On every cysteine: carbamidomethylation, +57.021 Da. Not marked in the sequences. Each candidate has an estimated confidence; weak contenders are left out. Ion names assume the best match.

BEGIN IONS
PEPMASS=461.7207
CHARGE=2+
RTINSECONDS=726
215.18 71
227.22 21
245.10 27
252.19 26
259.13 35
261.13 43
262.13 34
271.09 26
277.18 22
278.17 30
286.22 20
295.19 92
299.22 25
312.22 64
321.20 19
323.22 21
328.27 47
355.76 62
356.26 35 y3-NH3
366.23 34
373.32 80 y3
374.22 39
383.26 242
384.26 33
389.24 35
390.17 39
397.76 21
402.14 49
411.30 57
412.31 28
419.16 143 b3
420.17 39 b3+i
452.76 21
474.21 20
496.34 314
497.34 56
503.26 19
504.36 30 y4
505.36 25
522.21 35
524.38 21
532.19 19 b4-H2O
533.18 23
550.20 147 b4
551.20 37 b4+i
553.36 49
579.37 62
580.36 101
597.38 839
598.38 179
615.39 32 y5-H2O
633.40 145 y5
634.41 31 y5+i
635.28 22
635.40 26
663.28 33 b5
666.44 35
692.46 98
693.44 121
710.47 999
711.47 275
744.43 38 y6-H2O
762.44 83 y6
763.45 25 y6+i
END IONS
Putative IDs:
1) CEEMIIK (strong)
Mods: only the fixed ones
Molecular formula: C38H67N9O13S2
Mass error: -3.4 ppm
Matched intensity: 17%
Cleavages seen: 5 of 6
Source protein: Vacuolar morphogenesis protein 6 (VAM6, Q07468)
Organism: Saccharomyces cerevisiae

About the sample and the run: This one is from Saccharomyces cerevisiae. Recorded for this sample: strain: BY4741; material: isolated vacuoles; genotype: vps35 deletion; time: stationary phase. The proteins were cleaved with trypsin. Fragment tolerance: 0.5 m/z.